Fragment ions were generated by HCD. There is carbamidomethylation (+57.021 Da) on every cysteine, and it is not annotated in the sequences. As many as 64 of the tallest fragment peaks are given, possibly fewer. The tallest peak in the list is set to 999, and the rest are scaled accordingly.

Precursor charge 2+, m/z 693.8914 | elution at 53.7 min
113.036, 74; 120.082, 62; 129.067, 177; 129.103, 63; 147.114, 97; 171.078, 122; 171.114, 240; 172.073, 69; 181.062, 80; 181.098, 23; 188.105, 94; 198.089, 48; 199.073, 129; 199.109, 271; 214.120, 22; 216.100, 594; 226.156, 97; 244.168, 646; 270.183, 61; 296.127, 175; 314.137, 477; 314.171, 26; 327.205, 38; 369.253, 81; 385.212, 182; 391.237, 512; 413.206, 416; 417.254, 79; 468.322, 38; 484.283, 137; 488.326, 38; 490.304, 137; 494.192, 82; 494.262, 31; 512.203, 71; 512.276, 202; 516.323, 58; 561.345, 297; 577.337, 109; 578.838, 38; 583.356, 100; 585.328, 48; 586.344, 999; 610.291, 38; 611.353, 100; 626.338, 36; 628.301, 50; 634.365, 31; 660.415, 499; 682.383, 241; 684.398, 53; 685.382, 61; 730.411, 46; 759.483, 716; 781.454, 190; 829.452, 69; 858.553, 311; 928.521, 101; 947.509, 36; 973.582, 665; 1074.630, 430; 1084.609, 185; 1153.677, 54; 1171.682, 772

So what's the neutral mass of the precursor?
The value is 1385.768 Da, the product of (m/z − 1.00728) and 2.

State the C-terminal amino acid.
K, lysine.

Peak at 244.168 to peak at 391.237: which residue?
The match is phenylalanine (F): gap 147.069, residue mass 147.068.

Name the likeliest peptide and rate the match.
{"TNPTDVVVAVFPK": 0.99}

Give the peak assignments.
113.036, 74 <?>; 120.082, 62 <imm. F>; 129.067, 177 <?>; 129.103, 63 <y1-H2O>; 147.114, 97 <y1>; 171.078, 122 <?>; 171.114, 240 <internal VA>; 172.073, 69 <?>; 181.062, 80 <?>; 181.098, 23 <internal PT-H2O>; 188.105, 94 <a2>; 198.089, 48 <b2-H2O>; 199.073, 129 <b2-NH3>; 199.109, 271 <internal PT>; 214.120, 22 <?>; 216.100, 594 <b2>; 226.156, 97 <y2-H2O>; 244.168, 646 <y2>; 270.183, 61 <internal VVA>; 296.127, 175 <b3-NH3>; 314.137, 477 <internal PTD>; 314.171, 26 <internal DVV>; 327.205, 38 <?>; 369.253, 81 <internal VVVA>; 385.212, 182 <?>; 391.237, 512 <y3>; 413.206, 416 <internal PTDV>; 417.254, 79 <internal VAVF>; 468.322, 38 <?>; 484.283, 137 <?>; 488.326, 38 <?>; 490.304, 137 <y4>; 494.192, 82 <?>; 494.262, 31 <?>; 512.203, 71 <b5-NH3>; 512.276, 202 <internal PTDVV>; 516.323, 58 <?>; 561.345, 297 <y5>; 577.337, 109 <y11-H2O++>; 578.838, 38 <?>; 583.356, 100 <?>; 585.328, 48 <?>; 586.344, 999 <y11++>; 610.291, 38 <b6-H2O>; 611.353, 100 <?>; 626.338, 36 <?>; 628.301, 50 <b6>; 634.365, 31 <y12-H2O++>; 660.415, 499 <y6>; 682.383, 241 <?>; 684.398, 53 <?>; 685.382, 61 <p-NH3++>; 730.411, 46 <?>; 759.483, 716 <y7>; 781.454, 190 <?>; 829.452, 69 <?>; 858.553, 311 <y8>; 928.521, 101 <?>; 947.509, 36 <?>; 973.582, 665 <y9>; 1074.630, 430 <y10>; 1084.609, 185 <?>; 1153.677, 54 <y11-H2O>; 1171.682, 772 <y11>

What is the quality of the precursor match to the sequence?
From the calculated m/z, 693.8850, an error of +9.2 ppm follows.

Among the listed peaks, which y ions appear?
y1, y2, y3, y4, y5, y6, y7, y8, y9, y10 and y11.

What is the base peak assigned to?
m/z 586.344 is y11++: the last 11 residues (PTDVVVAVFPK), charge 2+.